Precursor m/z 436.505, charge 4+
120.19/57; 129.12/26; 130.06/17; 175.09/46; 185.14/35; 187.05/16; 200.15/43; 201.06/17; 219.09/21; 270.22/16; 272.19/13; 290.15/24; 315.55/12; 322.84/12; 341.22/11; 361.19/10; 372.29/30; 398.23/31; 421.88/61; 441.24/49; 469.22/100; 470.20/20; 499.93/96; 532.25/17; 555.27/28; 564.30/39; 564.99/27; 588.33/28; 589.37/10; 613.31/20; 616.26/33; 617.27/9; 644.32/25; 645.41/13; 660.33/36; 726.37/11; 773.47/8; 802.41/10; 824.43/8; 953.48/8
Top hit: RLQAFEGVVIAIRN(+0.98)R (99%)
Molecular formula: C77H131N25O21; Calculated mass: 1741.9951 Da; Share of listed intensity explained: 69%; Backbone bonds with an ion: 10 of 14; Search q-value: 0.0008; Measured neutral mass: 1741.991 Da; Residues whose order the peaks leave open: R1-L2, I10-R13
Ion assignments: 120.19 [imm. F]; 129.12 [a1]; 175.09 [y1]; 270.22 [b2]; 272.19 [y2-H2O]; 290.15 [y2]; 372.29 [y6²⁺]; 398.23 [b3]; 421.88 [y7²⁺]; 441.24 [a4]; 469.22 [b4]; 470.20 [b4 iso1]; 499.93 [y9²⁺]; 555.27 [y10-H2O²⁺]; 564.30 [y10²⁺]; 588.33 [a5]; 613.31 [y5-NH3]; 616.26 [b5]; 617.27 [b5 iso1]; 726.37 [y6-NH3]; 802.41 [b7]; 824.43 [y7-H2O]

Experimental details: The enzyme used for digestion was trypsin. The instrument was Orbitrap Fusion, and the fragmentation method was HCD. Fragment tolerance: 0.5 m/z.